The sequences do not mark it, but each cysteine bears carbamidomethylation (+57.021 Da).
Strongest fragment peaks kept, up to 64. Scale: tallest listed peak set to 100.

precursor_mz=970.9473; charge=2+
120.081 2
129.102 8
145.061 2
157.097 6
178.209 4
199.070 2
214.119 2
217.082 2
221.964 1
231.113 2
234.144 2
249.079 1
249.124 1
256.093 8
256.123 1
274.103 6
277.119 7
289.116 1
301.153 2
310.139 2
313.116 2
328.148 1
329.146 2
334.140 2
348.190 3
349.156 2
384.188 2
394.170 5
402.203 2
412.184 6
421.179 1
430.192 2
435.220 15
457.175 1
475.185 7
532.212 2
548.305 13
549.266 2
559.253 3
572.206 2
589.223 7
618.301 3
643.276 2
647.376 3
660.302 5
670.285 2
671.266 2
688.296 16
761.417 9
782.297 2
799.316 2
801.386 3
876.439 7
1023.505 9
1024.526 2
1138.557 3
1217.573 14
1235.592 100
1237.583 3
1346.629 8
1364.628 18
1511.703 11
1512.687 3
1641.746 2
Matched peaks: 234.144 = y2+; 348.190 = y3+; 435.220 = y4+; 548.305 = y5+; 647.376 = y6+; 761.417 = y7+; 876.439 = y8+; 1023.505 = y9+; 1138.557 = y10+; 1235.592 = y11+; 618.301 = y11++; 1364.628 = y12+; 1511.703 = y13+; 157.097 = b2+; 214.119 = b3+; 301.153 = b4+; 430.192 = b5+; 1217.573 = y11-H2O+; 1346.629 = y12-H2O+; 412.184 = b5-H2O+; 559.253 = b6-H2O+; 688.296 = b7-H2O+; 129.102 = a2+; 145.061 = int(GS); 199.070 = int(SE-H2O); 217.082 = int(SE); 249.124 = int(EF-CO); 256.093 = int(GSE-H2O); 274.103 = int(GSE); 277.119 = int(EF); 289.116 = int(SNS); 329.146 = int(DNV); 475.185 = int(PDFD); 589.223 = int(PDFDN); 120.081 = imm(F)
Likeliest peptide: GVGSEFEPDFDNVLSNSK
Estimated probability: 99%
PTMs: none | Share of listed intensity explained: 83% | Cleavages seen: 15 of 17 | Source protein: Midasin (LOC113494871, A0A7E5VLK3) | Species: Trichoplusia ni

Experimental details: Organisms in this study: Spodoptera frugiperda and Trichoplusia ni. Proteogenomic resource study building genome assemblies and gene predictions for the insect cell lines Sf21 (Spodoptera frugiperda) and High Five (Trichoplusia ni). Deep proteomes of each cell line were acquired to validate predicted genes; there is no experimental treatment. Sample conditions: strain: High Five; material: cells; extract: tryptic peptides, high pH reversed-phase prefractionated; method: MaxQuant Andromeda peak list, HCD FTMS. enzyme=trypsin. Peaks come from MaxQuant's processed lists, in which most multiply charged fragments are given as 1+.